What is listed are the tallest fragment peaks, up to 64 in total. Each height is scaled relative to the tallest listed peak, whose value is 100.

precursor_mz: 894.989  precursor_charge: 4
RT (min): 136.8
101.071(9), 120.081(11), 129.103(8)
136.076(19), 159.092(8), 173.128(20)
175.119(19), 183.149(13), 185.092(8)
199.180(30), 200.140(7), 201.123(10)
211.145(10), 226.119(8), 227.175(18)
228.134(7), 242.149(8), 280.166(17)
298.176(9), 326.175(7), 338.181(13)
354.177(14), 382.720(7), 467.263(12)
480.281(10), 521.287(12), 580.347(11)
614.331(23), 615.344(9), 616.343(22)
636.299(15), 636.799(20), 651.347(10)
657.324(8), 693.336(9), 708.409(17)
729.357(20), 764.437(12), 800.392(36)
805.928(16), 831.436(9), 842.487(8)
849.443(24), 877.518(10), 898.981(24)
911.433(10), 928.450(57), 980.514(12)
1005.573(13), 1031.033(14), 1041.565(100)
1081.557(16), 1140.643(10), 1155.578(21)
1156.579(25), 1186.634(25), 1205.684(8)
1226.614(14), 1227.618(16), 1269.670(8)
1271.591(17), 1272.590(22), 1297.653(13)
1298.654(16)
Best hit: SLPSLPQQLIQPLTTYVSGGVQEVPLSQPESKR - good, 90%
Modified residues: none
Elemental formula: C159H262N42O51
Bond coverage: 15 of 32
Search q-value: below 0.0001
Source protein: Collagen alpha-3(VI) chain (Col6a3, E9PWQ3)
Precursor neutral mass: 3575.927 Da
Matched peaks: 1041.565 -> y9+ | 1186.634 -> y22++ | 898.981 -> y17++ | 849.443 -> y16++ | 616.343 -> y5+ | 173.128 -> a2+ | 175.119 -> y1+ | 136.076 -> imm Y | 280.166 -> b3-H2O+ | 805.928 -> y15++ | 1081.557 -> y20++ | 354.177 -> PQQ internal | 1031.033 -> y19++ | 467.263 -> LPQQ internal | 980.514 -> y18++ | 521.287 -> y9++ | 580.347 -> PQQLI internal | 480.281 -> b5-H2O+ | 201.123 -> b2+ | 651.347 -> PSLPQQ internal | 1140.643 -> y10+ | 298.176 -> b3+ | 101.071 -> imm Q | 831.436 -> y7+ | 1205.684 -> b11+ | 1269.670 -> y11+

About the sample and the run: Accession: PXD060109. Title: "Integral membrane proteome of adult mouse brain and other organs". The analysed material came from Mus musculus. Conditions of this sample: genotype: wild type; material: bladder; extract: integral membrane fraction (carbonate-extracted); time: adult. Digest: trypsin.